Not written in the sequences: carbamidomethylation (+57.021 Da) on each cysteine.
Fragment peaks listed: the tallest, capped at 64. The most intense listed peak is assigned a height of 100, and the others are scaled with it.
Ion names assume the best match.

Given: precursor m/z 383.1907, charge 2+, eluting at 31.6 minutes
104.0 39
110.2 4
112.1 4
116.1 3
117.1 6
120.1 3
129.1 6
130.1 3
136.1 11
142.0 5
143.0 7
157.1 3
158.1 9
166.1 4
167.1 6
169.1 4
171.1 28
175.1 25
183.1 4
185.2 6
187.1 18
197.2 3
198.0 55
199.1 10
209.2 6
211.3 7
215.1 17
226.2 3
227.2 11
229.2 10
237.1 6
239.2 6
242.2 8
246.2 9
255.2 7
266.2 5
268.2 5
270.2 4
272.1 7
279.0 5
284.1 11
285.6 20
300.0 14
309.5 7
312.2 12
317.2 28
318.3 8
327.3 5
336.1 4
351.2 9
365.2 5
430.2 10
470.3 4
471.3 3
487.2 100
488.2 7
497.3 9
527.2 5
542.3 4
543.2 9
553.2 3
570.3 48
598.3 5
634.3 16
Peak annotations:
  175.1 y1
  246.2 y2
  317.2 y3
  430.2 y4
  487.2 y5
  634.3 y6
  279.0 b2
  336.1 b3
  158.1 y1-NH3
  229.2 y2-NH3
  488.2 y5 isotope
Peptide call: MM[+15.9949]GLAAR (medium); alternatively M[+15.9949]MGLAAR (very low)
The doubt is over which residue is modified.

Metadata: Sample species: Salmonella phage SPN3US. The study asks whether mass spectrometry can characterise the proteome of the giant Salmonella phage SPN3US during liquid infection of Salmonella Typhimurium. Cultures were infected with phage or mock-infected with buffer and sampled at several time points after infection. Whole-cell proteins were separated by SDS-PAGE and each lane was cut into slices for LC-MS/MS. Recorded for this sample: material: cells; medium: M9CA medium with glucose. Digested with trypsin. Which instrument? Orbitrap Fusion Lumos. Fragment tolerance: 0.5 m/z.